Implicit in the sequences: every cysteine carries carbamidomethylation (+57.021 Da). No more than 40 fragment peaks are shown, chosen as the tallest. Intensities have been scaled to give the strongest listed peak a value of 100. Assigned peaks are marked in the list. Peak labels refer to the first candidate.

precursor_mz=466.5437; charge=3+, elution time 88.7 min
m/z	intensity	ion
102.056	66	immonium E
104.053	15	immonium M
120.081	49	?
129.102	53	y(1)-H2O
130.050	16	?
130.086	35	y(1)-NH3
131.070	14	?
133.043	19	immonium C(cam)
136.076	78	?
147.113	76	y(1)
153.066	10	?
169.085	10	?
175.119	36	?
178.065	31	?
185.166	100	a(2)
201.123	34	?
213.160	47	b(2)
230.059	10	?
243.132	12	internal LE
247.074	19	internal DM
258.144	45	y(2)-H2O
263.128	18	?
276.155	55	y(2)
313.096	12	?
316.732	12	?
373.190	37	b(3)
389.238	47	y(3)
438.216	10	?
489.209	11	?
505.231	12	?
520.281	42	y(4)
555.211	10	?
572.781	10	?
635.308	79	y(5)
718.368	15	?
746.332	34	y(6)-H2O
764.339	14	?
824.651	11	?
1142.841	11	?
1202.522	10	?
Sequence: VICCTEDMLEK
Probability correct: 0.99
Could also be: nothing close
Modified residues: only the fixed ones | Calculated mass: 1396.6037 Da | Precursor error: +4.0 ppm | Intensity explained: 64% | From protein: Methylthioribose-1-phosphate isomerase (MRI1, Q9BV20) | Residues: 125-135 | Protein's organism: Homo sapiens | Order taken from the database: V1-I2, C4-E6

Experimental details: The sample under study is from Homo sapiens. Experimental condition: material: colorectal tissue, microdissected cells (FFPE); clinical group: adenoma. For digestion, trypsin was used. Fragmentation was carried out by HCD.